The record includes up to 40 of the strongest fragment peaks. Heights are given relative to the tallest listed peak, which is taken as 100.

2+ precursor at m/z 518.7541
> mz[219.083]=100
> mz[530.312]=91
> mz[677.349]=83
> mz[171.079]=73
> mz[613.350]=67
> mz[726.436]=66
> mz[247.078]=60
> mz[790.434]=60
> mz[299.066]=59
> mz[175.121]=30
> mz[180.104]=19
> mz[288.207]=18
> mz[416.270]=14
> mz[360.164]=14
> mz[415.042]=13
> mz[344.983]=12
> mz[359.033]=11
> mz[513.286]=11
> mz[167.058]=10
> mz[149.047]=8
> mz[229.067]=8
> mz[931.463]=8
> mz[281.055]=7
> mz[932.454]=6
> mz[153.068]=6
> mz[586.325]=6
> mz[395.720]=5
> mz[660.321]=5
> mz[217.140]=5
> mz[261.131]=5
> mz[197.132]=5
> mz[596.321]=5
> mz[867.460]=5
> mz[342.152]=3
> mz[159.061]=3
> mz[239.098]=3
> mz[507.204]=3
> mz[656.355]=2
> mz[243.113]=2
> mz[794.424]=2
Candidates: {"DMLM[+15.9949]NQLR": "very high"}
PTMs: oxidation on M4
Formula: C41H73N13O14S2
Calculated monoisotopic mass: 1035.4841 Da
Bond coverage: 6 of 7
Protein match: Succinate receptor 1 (SUCNR1, Q9BXA5)
Position in protein: 304-311
Taxon: Homo sapiens
Observed mass: 1035.494 Da
Peak identities:
- 175.12: y1+
- 219.08: a2+
- 229.07: b2-H2O+
- 243.11: NQ internal
- 247.08: b2+
- 261.13: LM[+15.9949] internal
- 288.21: y2+
- 342.15: b3-H2O+
- 360.16: b3+
- 395.72: y6++
- 416.27: y3+
- 507.20: b4+
- 513.29: y4-NH3+
- 530.31: y4+
- 613.35: y5-CH4SO+
- 660.32: y5-NH3+
- 677.35: y5+
- 726.44: y6-CH4SO+
- 790.43: y6+

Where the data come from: Sample organism: Homo sapiens. Protease: trypsin. Fragmentation mode: HCD.